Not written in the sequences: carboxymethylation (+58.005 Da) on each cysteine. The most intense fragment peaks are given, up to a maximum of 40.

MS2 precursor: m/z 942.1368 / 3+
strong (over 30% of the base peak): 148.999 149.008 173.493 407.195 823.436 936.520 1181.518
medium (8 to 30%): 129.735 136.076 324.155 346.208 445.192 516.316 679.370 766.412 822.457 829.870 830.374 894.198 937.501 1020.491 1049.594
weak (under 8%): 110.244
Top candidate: EGILSDEIYCPPETAVLLGSYAVQAK
Match confidence: fairly confident, 90%
Modified residues: only the fixed ones | Formula: C126H198N28O43S | Error: -0.1 ppm | Backbone bonds with an ion: 9 of 25 | Protein: Ezrin (EZR, P15311) | Residues: 108-133 | Neutral mass: 2823.389 Da
Identified fragments: y8 = 823.44 | y9 = 936.52 | b10 = 1181.52 | int(PPE) = 324.16 | b9 = 1020.49 | y10 = 1049.59 | y7 = 766.41 | y16^2+ = 822.46 | y6 = 679.37 | y5 = 516.32 | int(LSDE) = 445.19 | y3 = 346.21 | imm. Y = 136.08

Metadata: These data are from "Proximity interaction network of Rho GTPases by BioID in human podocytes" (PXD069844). Organism of origin: Homo sapiens. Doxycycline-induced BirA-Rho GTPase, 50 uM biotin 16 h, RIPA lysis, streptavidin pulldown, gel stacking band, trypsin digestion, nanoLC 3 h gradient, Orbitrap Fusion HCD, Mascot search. Digestion of the proteins employed trypsin. Instrument | Orbitrap Fusion.